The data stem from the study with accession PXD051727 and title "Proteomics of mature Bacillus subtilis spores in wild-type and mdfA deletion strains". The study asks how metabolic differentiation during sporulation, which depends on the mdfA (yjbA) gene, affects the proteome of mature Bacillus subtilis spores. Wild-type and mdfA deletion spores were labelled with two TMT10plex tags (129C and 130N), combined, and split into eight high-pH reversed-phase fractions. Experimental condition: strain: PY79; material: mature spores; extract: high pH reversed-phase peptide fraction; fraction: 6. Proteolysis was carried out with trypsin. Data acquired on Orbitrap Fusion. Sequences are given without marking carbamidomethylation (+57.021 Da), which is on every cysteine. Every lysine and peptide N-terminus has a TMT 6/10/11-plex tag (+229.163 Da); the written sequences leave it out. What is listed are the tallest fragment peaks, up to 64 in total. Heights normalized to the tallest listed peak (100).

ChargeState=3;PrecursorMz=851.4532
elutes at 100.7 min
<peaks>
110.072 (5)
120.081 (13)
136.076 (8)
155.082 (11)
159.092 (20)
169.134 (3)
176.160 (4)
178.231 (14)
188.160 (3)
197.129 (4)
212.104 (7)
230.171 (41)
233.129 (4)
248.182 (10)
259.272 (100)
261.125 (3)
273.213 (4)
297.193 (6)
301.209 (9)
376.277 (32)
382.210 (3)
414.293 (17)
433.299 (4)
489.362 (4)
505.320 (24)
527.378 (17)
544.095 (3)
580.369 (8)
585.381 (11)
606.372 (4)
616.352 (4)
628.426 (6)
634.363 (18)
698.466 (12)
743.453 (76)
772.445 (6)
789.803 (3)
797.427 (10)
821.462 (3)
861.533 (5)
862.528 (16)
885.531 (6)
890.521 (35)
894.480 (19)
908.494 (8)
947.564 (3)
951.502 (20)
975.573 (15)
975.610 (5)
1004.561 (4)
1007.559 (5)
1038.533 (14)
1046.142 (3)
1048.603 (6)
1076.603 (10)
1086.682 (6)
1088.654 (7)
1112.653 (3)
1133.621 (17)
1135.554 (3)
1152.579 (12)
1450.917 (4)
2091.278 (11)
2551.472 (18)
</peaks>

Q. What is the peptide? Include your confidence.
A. ALLTDFWGPGLNSGPYEEK (very strong)

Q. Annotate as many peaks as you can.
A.
- F immonium, 120.08
- Y immonium, 136.08
- internal GP, 155.08
- W immonium, 159.09
- internal GPG, 212.10
- whole tag, 230.17
- internal PY-CO, 233.13
- internal PY, 261.13
- a1, 273.21
- b1, 301.21
- y1, 376.28
- internal PGLN, 382.21
- b2, 414.29
- y2, 505.32
- b3, 527.38
- y3-H2O, 616.35
- b4, 628.43
- y3, 634.36
- b5, 743.45
- y4, 797.43
- a6, 862.53
- b6, 890.52
- y5, 894.48
- y6, 951.50
- y7, 1038.53
- a7, 1048.60
- b7, 1076.60
- b8, 1133.62
- y8-NH3, 1135.55
- y8, 1152.58

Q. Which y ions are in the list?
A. y1, y2, y3, y4, y5, y6, y7 and y8.

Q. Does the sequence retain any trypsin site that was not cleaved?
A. No site was missed.

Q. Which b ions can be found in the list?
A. b1, b2, b3, b4, b5, b6, b7 and b8.